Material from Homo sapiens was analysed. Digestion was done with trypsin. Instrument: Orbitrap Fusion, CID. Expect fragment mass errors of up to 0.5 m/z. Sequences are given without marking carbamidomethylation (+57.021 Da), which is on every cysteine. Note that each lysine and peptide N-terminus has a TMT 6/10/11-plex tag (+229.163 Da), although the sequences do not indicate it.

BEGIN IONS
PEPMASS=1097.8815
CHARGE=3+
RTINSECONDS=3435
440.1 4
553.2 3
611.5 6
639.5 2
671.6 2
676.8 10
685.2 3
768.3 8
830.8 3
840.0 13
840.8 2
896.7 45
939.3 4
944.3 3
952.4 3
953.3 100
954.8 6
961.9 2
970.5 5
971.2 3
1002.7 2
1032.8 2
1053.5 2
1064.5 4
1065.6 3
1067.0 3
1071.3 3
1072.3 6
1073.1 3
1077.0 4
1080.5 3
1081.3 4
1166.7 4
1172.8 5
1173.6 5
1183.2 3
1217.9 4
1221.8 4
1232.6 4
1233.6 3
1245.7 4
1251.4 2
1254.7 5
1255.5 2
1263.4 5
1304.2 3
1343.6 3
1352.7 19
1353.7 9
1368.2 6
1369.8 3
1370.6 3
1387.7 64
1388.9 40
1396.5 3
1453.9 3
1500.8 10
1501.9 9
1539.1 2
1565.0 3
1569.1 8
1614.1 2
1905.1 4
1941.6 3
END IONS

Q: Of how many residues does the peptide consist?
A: 28 amino acid residues.

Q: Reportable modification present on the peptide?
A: No modification to report.

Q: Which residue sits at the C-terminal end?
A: H, histidine.

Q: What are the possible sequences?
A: GQSHEPENLMPTQIIPGTALYNIGDMVH - very high, 99%

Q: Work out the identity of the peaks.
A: y13 at 1387.7; y14 +I at 1500.8; y18 2+ at 970.5; b4 at 639.5; b10 at 1352.7; b10 2+ at 676.8; b13 2+ +PTQ at 840.0; b14 2+ +I at 896.7; b15 +I at 1905.1; b15 2+ at 953.3; b20 2+ at 1172.8; b24 2+ at 1396.5; b25 2+ +D at 1453.9; y13-H2O at 1369.8; b5 or y7-NH3 at 768.3; b10 isotope at 1353.7; y13-H2O isotope at 1370.6; y13 isotope at 1388.9; y14 isotope at 1501.9

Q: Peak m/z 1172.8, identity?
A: m/z 1172.8, ion b20 2+, the first 20 residues (GQSHEPENLMPTQIIPGTAL), charge 2+.

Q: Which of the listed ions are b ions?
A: b4, b10, b13, b14, b15, b20, b24 and b25.

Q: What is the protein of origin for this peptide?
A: Lysine-specific demethylase 3B (KDM3B, Q7LBC6), residues 1085 to 1112.